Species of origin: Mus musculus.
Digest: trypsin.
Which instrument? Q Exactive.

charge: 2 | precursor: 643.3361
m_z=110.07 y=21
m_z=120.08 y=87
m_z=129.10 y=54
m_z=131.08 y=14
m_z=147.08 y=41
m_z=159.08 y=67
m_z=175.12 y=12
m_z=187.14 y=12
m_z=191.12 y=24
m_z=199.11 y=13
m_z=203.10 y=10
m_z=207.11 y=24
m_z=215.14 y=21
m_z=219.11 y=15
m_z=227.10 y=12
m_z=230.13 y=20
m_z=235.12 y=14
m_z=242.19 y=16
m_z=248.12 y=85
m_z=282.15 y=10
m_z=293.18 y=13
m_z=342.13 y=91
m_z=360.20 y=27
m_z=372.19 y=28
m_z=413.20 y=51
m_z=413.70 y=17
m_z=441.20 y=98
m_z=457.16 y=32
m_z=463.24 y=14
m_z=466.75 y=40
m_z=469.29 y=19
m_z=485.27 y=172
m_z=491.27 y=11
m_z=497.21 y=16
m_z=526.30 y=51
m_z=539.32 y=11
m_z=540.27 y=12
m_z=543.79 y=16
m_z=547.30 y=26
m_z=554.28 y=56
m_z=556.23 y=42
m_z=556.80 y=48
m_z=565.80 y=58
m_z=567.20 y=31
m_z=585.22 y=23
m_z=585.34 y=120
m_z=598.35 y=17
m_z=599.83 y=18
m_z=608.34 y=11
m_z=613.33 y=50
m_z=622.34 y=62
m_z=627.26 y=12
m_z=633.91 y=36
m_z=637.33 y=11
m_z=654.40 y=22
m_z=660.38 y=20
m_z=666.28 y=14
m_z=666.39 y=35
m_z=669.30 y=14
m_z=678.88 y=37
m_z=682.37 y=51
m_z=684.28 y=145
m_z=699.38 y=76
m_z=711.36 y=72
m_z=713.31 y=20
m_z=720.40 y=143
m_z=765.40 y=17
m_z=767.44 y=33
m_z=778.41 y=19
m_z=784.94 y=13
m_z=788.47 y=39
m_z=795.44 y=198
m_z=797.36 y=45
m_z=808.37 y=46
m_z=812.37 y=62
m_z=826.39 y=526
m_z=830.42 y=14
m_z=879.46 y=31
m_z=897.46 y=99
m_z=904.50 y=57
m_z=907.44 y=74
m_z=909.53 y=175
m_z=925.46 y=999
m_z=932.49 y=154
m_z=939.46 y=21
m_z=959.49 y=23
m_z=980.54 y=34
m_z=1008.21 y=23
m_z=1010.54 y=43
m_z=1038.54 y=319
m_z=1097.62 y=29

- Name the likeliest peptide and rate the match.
  LKGADPEDVITGA
Estimated confidence: secure

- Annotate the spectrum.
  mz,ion
131.08,int TG-CO
147.08,y2
159.08,int TG
187.14,int IT-CO
199.11,int PE-CO
215.14,int IT
227.10,int PE
242.19,b2
248.12,y3
342.13,int DPE
372.19,int KGAD
413.70,b8^2+
441.20,int PEDV
457.16,int DPED
463.24,b9^2+
485.27,b5
554.28,int PEDVI
711.36,b7
826.39,b8
907.44,b9-H2O
925.46,b9
1038.54,b10

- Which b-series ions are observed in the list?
  b2, b5, b7, b8, b9 and b10.